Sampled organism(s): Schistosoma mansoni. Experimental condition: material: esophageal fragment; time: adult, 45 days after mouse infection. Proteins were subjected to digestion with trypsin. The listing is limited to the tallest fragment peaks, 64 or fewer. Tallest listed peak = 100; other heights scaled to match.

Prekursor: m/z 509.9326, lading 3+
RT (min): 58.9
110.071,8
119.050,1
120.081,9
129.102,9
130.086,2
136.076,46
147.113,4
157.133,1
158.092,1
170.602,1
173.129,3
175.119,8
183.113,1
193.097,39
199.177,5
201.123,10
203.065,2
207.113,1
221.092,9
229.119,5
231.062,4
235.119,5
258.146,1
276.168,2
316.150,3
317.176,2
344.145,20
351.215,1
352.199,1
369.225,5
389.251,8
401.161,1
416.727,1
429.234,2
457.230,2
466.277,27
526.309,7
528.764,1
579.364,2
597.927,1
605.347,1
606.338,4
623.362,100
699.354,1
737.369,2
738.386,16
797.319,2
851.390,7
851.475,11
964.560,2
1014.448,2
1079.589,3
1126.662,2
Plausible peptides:
#1 GYIDDIIDPHLTR - 99%
PTMs: none
Calculated monoisotopic mass: 1526.7729 Da
Mass error: +2.0 ppm
Cleavages seen: 10 of 12
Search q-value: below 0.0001
Neutral mass: 1526.776 Da
Fragment ions:
110.071: Imm-H
136.076: Imm-Y
158.092: y1-NH3
175.119: y1
193.097: a2
201.123: int(ID-CO)
203.065: int(DD-CO)
221.092: b2
229.119: int(ID)
231.062: int(DD)
235.119: int(PH)
276.168: y2
344.145: int(IDD)
352.199: int(HLT)
389.251: y3
457.230: int(IDDI)
526.309: y4
605.347: y5-H2O
606.338: y5-NH3
623.362: y5
738.386: y6
851.475: y7
964.560: y8
1079.589: y9